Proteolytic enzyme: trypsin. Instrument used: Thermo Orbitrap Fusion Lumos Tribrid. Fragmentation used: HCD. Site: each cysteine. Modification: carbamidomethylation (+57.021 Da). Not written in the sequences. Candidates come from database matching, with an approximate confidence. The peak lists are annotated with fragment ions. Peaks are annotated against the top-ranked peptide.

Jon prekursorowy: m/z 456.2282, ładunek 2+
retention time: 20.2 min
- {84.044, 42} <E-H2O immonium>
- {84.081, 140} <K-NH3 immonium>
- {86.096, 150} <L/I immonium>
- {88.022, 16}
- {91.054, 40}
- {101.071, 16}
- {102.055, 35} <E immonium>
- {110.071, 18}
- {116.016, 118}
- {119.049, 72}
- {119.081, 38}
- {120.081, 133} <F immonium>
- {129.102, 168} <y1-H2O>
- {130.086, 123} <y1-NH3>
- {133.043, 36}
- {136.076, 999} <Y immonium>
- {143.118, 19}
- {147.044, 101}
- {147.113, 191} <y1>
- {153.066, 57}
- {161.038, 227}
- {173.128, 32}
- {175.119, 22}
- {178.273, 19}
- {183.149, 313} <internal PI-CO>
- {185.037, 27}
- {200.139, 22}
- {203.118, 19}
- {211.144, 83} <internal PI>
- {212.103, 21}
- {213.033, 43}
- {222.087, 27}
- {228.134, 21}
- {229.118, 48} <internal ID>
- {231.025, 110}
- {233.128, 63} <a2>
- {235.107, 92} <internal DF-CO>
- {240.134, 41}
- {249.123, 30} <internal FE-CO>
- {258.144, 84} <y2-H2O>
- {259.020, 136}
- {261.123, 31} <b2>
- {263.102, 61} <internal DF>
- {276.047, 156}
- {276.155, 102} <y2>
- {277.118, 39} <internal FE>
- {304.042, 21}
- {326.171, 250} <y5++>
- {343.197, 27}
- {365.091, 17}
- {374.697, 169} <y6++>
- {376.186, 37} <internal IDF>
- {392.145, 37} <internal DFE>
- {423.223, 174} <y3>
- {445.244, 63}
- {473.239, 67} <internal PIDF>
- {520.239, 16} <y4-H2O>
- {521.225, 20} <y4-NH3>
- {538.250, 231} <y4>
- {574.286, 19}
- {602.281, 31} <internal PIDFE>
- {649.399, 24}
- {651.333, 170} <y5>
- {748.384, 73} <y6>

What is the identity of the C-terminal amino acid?
That is lysine (K).

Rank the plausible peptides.
1. YPIDFEK [99%]

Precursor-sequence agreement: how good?
The calculated m/z is 456.2291, so the error is -2.0 ppm.